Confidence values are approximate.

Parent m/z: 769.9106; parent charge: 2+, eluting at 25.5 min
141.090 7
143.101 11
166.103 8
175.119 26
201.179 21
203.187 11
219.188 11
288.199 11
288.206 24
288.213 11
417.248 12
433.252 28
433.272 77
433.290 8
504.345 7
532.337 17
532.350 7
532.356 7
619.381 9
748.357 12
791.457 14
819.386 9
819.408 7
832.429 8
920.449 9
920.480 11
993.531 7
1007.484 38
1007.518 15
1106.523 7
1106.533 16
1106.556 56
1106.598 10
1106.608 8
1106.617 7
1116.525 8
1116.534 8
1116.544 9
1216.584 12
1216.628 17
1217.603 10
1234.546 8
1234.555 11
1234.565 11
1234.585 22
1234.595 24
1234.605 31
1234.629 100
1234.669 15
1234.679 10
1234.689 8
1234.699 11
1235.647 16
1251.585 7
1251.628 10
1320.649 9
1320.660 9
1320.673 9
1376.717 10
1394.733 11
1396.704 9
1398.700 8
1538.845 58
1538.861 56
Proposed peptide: (+304.21)-QVSTAMAEEIR
ID confidence: 0.99
Mods: an iTRAQ 8-plex tag on the N-terminus | Elemental formula: C57[13C]7H111N18[15N]O22S | Explained intensity: 33% | Cleavages seen: 9 of 10 | Protein's organism: Felis catus | Residues whose order the peaks leave open: M6-A7
Assigned peaks:
* 175.119 = y1
* 288.206 = y2
* 417.248 = y3
* 433.272 = b1
* 504.345 = a2
* 532.337 = b2
* 619.381 = b3
* 748.357 = y6
* 791.457 = b5
* 819.408 = y7
* 920.449 = y8
* 993.531 = b7
* 1007.484 = y9
* 1106.556 = y10
* 1234.595 = b9-NH3
* 1251.628 = b9

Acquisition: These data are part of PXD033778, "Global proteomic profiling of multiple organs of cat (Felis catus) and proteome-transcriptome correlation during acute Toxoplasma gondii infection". The analysed material came from Felis catus. Conditions of this sample: time: 7 days post-infection. Proteolysis was carried out with trypsin. Measured on TripleTOF 5600.